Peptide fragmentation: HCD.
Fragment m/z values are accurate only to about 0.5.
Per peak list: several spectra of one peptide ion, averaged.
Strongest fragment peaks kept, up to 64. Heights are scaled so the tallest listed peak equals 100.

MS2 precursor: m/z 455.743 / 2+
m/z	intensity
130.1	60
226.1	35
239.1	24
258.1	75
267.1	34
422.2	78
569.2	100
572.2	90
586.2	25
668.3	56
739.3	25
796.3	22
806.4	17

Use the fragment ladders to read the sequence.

For precursor m/z 455.743 and charge 2+: neutral mass 909.471 Da.

The y series is read from the C-terminus and starts from water plus a proton (19.018):
y 422.2: +403.2 = an unread stretch
y 569.2: +147.0 = F
y 668.3: +99.1 = V
y 739.3: +71.0 = A
y 796.3: +57.0 = G
Step from the last y ion to MH+: 114.2 = N

These singly charged ions give only part of the sequence: NGAVF<gap 403.2>.

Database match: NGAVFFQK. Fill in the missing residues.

FQK accounts for the 403.2 gap (calc. 403.222).
Its calculated mass is 909.471 Da, and the precursor gives 909.471.

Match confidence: confident, 99%
Explained peaks:
b3-NH3: 226.1
y2-NH3: 258.1
y3: 422.2
y4: 569.2
y5: 668.3
y6: 739.3
y7: 796.3